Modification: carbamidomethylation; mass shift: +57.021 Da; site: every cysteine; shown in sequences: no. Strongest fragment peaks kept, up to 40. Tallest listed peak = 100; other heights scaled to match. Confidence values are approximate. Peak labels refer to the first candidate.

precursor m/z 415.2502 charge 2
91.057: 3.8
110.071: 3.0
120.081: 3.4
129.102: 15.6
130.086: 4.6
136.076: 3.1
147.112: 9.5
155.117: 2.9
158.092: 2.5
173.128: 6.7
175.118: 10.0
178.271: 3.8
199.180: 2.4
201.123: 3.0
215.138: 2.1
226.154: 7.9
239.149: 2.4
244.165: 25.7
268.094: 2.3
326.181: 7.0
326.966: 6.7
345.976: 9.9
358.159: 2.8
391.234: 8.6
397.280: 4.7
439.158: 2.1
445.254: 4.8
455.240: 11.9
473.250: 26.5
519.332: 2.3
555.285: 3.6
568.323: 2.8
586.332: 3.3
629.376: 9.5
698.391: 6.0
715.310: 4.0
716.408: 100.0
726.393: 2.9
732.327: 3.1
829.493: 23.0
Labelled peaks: none
Top candidate: not identified

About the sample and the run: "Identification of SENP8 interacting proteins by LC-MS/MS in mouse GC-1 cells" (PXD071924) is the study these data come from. The sample is from Mus musculus. The sample: strain: GC-1 spermatogonial cell line; material: cell lysate; extract: anti-Flag immunoprecipitation, in-gel digest. Cleavage enzyme: trypsin. For these measurements the instrument was Orbitrap Fusion Lumos. Processing: isotope clusters collapsed and converted to charge 1; other peaks left as measured.